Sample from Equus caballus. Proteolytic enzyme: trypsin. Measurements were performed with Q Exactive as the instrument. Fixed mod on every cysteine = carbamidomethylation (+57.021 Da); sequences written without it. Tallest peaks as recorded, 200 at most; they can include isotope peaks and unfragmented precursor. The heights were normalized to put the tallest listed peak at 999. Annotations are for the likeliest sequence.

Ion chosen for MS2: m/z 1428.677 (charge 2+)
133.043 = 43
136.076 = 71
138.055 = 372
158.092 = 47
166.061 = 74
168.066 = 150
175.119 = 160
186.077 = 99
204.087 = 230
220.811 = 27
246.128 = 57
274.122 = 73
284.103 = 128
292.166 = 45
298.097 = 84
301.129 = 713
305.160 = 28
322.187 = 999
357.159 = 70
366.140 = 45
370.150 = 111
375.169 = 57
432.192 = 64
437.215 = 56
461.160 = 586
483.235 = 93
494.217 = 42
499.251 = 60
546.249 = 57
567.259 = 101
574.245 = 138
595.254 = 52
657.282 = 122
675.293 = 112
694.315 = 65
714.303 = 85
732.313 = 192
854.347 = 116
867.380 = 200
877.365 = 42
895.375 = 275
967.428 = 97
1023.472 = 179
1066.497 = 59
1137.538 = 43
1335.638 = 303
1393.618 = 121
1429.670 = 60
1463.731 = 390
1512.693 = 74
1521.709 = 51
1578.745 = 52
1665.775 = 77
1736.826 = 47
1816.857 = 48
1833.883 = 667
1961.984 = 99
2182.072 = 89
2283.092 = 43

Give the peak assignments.
m/z 133.04: C(cam) immonium
m/z 136.08: Y immonium
m/z 158.09: y1-NH3
m/z 175.12: y1
m/z 246.13: int CL-CO
m/z 274.12: int CL
m/z 292.17: int YK
m/z 298.10: int HC
m/z 301.13: b2
m/z 305.16: y2-NH3
m/z 322.19: y2
m/z 357.16: int CLT-H2O
m/z 375.17: int CLT
m/z 432.19: int CLTG
m/z 437.22: y3
m/z 461.16: b3
m/z 499.25: int PASDK
m/z 546.25: a4
m/z 574.25: b4
m/z 657.28: b5-H2O
m/z 675.29: b5
m/z 694.32: y5
m/z 714.30: b6-H2O
m/z 732.31: b6
m/z 854.35: y6
m/z 867.38: a7
m/z 877.37: b7-H2O
m/z 895.38: b7
m/z 967.43: y7
m/z 1023.47: b8
m/z 1066.50: y8
m/z 1137.54: y9
m/z 1335.64: y11
m/z 1393.62: b12
m/z 1463.73: y12
m/z 1521.71: b13
m/z 1578.75: y13
m/z 1665.78: y14
m/z 1736.83: y15
m/z 1816.86: y16-NH3
m/z 1833.88: y16
m/z 1961.98: y17
m/z 2182.07: y19
m/z 2283.09: y20

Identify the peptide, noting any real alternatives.
YHCLTGYKPASDKPTAVICQEDFR (0.99)

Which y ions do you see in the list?
y1, y2, y3, y5, y6, y7, y8, y9, y11, y12, y13, y14, y15, y16, y17, y19 and y20.

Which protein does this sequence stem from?
Complement component 4 binding protein alpha (C4BPA, A0A3Q2HVB6), residues 450 to 473.

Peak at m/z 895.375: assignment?
The annotation at m/z 895.375 is b7, which stands for the first 7 residues (YHCLTGY), charge 1+.

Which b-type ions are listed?
b2, b3, b4, b5, b6, b7, b8, b12 and b13.